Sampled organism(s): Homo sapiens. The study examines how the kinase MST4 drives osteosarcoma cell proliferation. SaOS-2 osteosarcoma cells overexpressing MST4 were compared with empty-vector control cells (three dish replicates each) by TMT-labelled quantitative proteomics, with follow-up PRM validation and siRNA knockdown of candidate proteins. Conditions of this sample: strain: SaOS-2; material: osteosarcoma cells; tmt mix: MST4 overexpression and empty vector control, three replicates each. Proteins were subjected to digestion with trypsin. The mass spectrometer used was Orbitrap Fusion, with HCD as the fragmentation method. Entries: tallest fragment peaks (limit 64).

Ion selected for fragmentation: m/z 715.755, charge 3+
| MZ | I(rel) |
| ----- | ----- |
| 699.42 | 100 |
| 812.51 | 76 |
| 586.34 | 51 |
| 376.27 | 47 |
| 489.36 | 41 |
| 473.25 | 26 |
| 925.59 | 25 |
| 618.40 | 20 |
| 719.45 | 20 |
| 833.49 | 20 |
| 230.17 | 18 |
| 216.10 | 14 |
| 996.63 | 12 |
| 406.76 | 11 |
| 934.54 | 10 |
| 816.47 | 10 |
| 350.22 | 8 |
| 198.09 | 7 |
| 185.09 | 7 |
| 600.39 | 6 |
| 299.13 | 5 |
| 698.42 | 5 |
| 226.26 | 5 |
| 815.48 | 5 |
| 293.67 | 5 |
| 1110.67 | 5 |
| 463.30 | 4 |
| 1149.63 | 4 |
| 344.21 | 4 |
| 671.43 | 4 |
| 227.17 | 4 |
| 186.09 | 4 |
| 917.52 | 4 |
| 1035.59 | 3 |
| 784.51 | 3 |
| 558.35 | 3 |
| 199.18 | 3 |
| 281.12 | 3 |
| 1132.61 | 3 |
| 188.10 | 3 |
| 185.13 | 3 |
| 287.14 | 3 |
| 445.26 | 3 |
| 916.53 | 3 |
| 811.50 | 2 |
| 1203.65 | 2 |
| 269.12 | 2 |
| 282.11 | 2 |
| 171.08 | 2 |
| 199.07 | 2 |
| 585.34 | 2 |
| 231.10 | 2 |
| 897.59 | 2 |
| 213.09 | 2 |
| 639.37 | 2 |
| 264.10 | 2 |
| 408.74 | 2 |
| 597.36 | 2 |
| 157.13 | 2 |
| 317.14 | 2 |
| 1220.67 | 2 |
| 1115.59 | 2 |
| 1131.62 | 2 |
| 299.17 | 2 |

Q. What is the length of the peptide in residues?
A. 15 amino acid residues.

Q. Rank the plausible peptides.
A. {"[TMT6plex]-NEIIILANTTNTELK[TMT6plex]": "confident"}

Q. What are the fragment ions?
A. 157.13 is LA-CO internal | 185.13 is LA internal | 186.09 is AN internal | 188.10 is NT-CO internal | 198.09 is NT-H2O internal | 199.18 is II-CO internal | 213.09 is TE-H2O internal | 216.10 is NT internal | 227.17 is II internal | 230.17 is cleaved tag | 231.10 is TE internal | 269.12 is ANT-H2O internal | 287.14 is ANT internal | 299.13 is NTT-H2O internal | 299.17 is LAN internal | 317.14 is NTT internal | 344.21 is b(1) | 376.27 is y(1) | 408.74 is y(5)-NH3++ | 445.26 is a(2) | 473.25 is b(2) | 489.36 is y(2) | 558.35 is a(3) | 586.34 is b(3) | 600.39 is y(3)-H2O | 618.40 is y(3) | 671.43 is a(4) | 699.42 is b(4) | 719.45 is y(4) | 784.51 is a(5) | 812.51 is b(5) | 815.48 is y(5)-H2O | 816.47 is y(5)-NH3 | 833.49 is y(5) | 916.53 is y(6)-H2O | 917.52 is y(6)-NH3 | 925.59 is b(6) | 934.54 is y(6) | 996.63 is b(7) | 1035.59 is y(7) | 1110.67 is b(8) | 1131.62 is y(8)-H2O | 1132.61 is y(8)-NH3 | 1149.63 is y(8) | 1203.65 is y(9)-NH3 | 1220.67 is y(9)

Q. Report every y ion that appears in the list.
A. y1, y2, y3, y4, y5, y6, y7, y8 and y9.

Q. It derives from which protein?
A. Twinfilin-1 (TWF1, Q12792), residues 209 to 223.